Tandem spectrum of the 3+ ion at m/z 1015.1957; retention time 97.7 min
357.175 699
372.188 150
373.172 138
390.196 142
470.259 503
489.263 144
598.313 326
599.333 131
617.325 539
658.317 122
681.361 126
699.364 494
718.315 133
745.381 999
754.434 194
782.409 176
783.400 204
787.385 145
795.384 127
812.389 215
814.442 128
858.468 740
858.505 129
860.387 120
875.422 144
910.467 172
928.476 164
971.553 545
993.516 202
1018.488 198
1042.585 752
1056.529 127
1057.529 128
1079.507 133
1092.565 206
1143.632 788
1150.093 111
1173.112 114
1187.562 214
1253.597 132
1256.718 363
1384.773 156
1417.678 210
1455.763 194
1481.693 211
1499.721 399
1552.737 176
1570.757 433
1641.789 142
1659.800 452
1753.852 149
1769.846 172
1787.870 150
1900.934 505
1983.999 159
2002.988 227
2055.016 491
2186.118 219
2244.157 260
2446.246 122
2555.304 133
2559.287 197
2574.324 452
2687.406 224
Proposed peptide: DLQIQTTQQMQTTAAQITALLQQVQDK - confident
Mods: none | Molecular formula: C128H219N37O46S | Theoretical neutral mass: 3042.5656 Da | Mass error: -0.1 ppm | Stretches of unproven order: D1-Q3, Q11-T12, T13-A15, Q25-K27
Assignments:
b3 357.175
y3-18 372.188
y3-17 373.172
y3 390.196
b4 470.259
y4 489.263
b5 598.313
y5 617.325
b6-18 681.361
b6 699.364
y6 745.381
b7-18 782.409
y15^2 814.442
y7 858.468
b8-18 910.467
b8 928.476
y8 971.553
y9 1042.585
b9 1056.529
b9+i 1057.529
y10 1143.632
y21^2 1173.112
b10 1187.562
y11 1256.718
y12 1384.773
y26-18^2 1455.763
b13-18 1499.721
b14-18 1570.757
b15-18 1641.789
b15 1659.800
b16-18 1769.846
b16 1787.870
b17 1900.934
b18-18 1983.999
b19-18 2055.016
b20 2186.118
y20 2244.157
y22 2446.246
b23 2555.304
y23 2574.324
y24 2687.406

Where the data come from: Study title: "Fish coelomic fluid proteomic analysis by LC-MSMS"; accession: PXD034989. Proteins were proteolysed with trypsin. Measurements were performed with timsTOF Pro as the instrument.